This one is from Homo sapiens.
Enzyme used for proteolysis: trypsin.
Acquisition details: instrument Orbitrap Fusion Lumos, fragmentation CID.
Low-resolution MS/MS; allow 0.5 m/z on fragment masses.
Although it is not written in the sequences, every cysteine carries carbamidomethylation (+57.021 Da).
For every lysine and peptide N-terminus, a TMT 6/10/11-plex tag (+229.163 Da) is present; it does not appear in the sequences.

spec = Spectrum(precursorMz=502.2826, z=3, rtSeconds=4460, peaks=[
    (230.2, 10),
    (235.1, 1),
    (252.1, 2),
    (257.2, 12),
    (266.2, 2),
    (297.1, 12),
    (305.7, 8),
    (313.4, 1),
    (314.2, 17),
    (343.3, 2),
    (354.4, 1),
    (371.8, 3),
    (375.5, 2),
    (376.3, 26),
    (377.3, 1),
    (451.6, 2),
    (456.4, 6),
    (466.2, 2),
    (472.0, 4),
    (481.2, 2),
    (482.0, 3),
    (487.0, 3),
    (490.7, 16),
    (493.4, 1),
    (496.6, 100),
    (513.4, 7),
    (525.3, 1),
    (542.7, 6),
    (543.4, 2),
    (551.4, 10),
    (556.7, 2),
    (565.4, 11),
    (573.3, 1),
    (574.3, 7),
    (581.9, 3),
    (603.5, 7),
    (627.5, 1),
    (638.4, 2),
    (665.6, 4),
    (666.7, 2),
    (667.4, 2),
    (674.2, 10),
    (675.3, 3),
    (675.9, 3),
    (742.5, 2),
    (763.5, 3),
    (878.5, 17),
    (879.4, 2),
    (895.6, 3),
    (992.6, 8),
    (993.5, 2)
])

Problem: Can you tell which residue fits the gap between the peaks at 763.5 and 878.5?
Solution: They sit 115.0 apart, and that matches aspartate (D) (residue mass 115.0).

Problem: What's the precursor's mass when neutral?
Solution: 1503.826 Da; that is (m/z − 1.00728) times 3.

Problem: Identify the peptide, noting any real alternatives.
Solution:
1. LLFCDNHK (99%)

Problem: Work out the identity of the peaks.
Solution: 257.2 (y2++); 314.2 (y3++); 371.8 (y4++); 376.3 (y1+); 377.3 (y1+ 13C); 456.4 (b2+); 496.6 (prec-H2O+++); 513.4 (y2+); 565.4 (b7++); 581.9 (y7++); 603.5 (b3+); 742.5 (y4+); 763.5 (b4+); 878.5 (b5+); 879.4 (b5+ 13C); 992.6 (b6+); 993.5 (b6+ 13C)

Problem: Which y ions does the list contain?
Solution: y1, y2, y3, y4 and y7.

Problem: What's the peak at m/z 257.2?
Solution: m/z 257.2 is due to y2++, that is, the last 2 residues (HK), charge 2+.